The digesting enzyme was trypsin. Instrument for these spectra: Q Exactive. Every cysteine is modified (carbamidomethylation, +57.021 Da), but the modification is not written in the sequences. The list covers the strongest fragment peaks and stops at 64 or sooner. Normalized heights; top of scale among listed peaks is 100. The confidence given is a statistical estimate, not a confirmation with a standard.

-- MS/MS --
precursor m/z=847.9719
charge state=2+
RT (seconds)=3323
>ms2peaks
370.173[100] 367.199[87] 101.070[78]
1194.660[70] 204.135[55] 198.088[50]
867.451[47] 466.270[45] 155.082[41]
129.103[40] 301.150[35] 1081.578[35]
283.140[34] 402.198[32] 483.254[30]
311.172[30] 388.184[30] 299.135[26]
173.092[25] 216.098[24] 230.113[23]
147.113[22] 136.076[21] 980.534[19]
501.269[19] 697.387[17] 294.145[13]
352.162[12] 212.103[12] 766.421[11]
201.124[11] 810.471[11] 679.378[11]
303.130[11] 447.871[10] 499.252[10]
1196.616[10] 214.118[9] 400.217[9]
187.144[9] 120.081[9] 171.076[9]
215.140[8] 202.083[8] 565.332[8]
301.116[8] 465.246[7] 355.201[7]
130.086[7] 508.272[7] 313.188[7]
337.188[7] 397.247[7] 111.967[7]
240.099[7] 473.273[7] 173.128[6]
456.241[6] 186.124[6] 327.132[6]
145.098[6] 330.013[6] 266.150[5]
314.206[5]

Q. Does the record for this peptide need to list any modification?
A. No, none.

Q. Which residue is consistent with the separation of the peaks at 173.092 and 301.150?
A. The residue mass of glutamine (Q) is 128.059, which matches the gap of 128.058.

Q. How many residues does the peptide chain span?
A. It has 16 residues.

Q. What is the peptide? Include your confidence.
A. ATQSILTITSNVVYGK [0.99]

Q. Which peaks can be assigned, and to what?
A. imm(Q) at 101.070, y1-H2O at 129.103, y1-NH3 at 130.086, imm(Y) at 136.076, a2 at 145.098, y1 at 147.113, b2-H2O at 155.082, b2 at 173.092, int(SI-CO) at 173.128, y2-H2O at 186.124, int(LT-CO) at 187.144, int(QS-H2O) at 198.088, int(SI) at 201.124, int(SN) at 202.083, y2 at 204.135, int(TQ-H2O) at 212.103, int(NV) at 214.118, int(LT) at 215.140, int(QS) at 216.098, int(TQ) at 230.113, b3-H2O at 283.140, b3 at 301.150, int(TSN) at 303.130, int(NVV) at 313.188, int(SIL) at 314.206, y3 at 367.199, b4-H2O at 370.173, b4 at 388.184, int(SNVV) at 400.217, int(TSNV) at 402.198, y4 at 466.270, a5 at 473.273, b5-H2O at 483.254, b5 at 501.269, y5 at 565.332, y6 at 679.378, b7-H2O at 697.387, y7 at 766.421, b8-H2O at 810.471, y8 at 867.451, y9 at 980.534, y10 at 1081.578, y11 at 1194.660

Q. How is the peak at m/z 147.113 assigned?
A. It is y1 at m/z 147.113: the last residue (K), charge 1+.

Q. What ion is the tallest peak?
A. That's b4-H2O at m/z 370.173, in other words the first 4 residues (ATQS), charge 1+ after loss of water.

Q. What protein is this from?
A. Formate acetyltransferase (TPE_1458, S5ZZY6, Treponema pedis), residues 601 to 616.